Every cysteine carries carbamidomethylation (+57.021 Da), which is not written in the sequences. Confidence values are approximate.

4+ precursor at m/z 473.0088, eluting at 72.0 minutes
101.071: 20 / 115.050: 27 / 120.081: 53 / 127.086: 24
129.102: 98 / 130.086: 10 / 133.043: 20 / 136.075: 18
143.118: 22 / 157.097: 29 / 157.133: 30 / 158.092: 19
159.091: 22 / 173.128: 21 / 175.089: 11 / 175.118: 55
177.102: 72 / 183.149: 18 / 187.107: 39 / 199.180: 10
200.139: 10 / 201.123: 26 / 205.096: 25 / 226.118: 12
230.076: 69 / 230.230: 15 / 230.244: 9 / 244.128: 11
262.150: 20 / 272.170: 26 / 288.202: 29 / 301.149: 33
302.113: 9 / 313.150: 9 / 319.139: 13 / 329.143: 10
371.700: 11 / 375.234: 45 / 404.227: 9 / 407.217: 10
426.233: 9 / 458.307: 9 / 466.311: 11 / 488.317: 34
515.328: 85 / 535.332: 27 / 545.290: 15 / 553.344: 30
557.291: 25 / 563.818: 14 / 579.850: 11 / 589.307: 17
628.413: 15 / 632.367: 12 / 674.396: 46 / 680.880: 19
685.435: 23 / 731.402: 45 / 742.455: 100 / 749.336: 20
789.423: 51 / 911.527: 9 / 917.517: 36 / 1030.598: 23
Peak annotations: 175.118 y1 +R, 262.150 y2 +S, 375.234 y3 +I, 488.317 y4 +L, 674.396 y5 +W, 789.423 y6 +D, 917.517 y7 +K, 1030.598 y8 +L, 579.850 y9^2 +K, 680.880 y11^2 +SD, 731.402 y12^2 +T, 157.097 b2 +VG, 329.143 b4 +GD, 158.092 y1-NH3, 129.102 a2, 301.149 a4, 230.076 internal-GGD, 159.091 W immonium
Putative IDs: {"VGGDVTSDKLKDWLISR": "firm"}
PTMs: none
Elemental formula: C83H137N23O27
Mass error: +0.4 ppm
Explained intensity: 39%
Backbone bonds with an ion: 13 of 16
Observed mass: 1888.006 Da
Order not fixed by the main ion series: V1-G2, G3-D4, S7-D8

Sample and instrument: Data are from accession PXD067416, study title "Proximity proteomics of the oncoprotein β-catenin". The material is from Homo sapiens. Experimental condition: strain: HEK293T; material: cells, streptavidin pull-down of biotinylated proteins; treatment: biotin; dose: 500 µM biotin; time: 3 h biotin labelling; medium: DMEM with 10% fetal bovine serum. The digest was prepared with trypsin. For these measurements the instrument was LTQ Orbitrap Velos and fragmentation was done by HCD.